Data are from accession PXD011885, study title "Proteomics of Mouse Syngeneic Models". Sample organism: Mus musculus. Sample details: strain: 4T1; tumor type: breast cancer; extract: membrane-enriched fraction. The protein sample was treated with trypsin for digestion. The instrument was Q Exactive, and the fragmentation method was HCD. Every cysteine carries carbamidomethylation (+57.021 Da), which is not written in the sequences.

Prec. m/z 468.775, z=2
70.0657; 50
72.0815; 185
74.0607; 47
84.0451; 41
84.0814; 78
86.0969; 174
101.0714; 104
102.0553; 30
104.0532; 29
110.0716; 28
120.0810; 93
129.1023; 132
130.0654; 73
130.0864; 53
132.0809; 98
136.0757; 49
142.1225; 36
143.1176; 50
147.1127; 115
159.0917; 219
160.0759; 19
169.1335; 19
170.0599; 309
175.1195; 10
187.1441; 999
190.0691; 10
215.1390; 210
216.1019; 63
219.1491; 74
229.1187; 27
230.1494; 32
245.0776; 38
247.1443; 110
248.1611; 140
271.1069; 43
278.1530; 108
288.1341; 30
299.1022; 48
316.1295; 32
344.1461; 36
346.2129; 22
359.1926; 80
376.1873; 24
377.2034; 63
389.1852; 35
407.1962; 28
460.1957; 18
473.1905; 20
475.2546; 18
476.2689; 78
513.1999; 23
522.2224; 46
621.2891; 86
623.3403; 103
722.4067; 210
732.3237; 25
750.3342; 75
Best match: TIVFVETK (50%); else TLVFVETK (50%)
Neutral mass: 935.535 Da
Peak labels, taking the likeliest candidate: {"y1": 147.1127, "y2": 248.1611, "y3": 377.2034, "y4": 476.2689, "y5": 623.3403, "y6": 722.4067, "b2": 215.1390, "y1-H2O": 129.1023, "y1-NH3": 130.0864, "y2-H2O": 230.1494, "y3-H2O": 359.1926, "a1": 74.0607, "a2": 187.1441, "int(VF-CO)": 219.1491, "int(VE)": 229.1187, "int(VF)": 247.1443, "int(VFV)": 346.2129, "int(FVE)": 376.1873, "int(VFVE)": 475.2546, "imm. V": 72.0815, "imm. E-H2O": 84.0451, "imm. K-NH3": 84.0814, "imm. L/I": 86.0969, "imm. E": 102.0553, "imm. F": 120.0810}
Likely interfering peptide: WEVDEMK (2+, m/z 468.71): y2 278.1530, b2 316.1295, y3 407.1962, y4 522.2224, y5 621.2891, y6 750.3342